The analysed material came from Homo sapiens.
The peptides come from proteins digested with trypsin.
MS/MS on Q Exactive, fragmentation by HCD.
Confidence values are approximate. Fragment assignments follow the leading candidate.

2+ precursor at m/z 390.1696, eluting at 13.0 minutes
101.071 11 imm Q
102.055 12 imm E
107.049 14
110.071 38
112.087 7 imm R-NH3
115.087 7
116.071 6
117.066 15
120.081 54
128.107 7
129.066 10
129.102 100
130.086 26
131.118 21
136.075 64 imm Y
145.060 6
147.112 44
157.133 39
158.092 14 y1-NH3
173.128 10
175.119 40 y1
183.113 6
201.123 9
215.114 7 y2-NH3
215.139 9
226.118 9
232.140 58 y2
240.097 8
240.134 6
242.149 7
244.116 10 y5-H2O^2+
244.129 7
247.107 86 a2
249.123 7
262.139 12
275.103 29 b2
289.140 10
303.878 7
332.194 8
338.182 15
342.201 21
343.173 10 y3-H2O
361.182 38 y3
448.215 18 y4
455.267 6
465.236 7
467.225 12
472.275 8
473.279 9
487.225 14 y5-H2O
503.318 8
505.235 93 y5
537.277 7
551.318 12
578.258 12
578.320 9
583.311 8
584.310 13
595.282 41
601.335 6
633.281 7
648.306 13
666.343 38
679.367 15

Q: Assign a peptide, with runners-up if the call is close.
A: [Gln->pyro-Glu]-QYGSEGR
How sure: firm, 99%

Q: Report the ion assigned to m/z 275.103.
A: The identity of the m/z 275.103 peak is b2: the first 2 residues (QY), charge 1+.

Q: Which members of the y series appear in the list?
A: y1, y2, y3, y4 and y5.

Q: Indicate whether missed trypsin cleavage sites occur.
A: Missed sites: 0.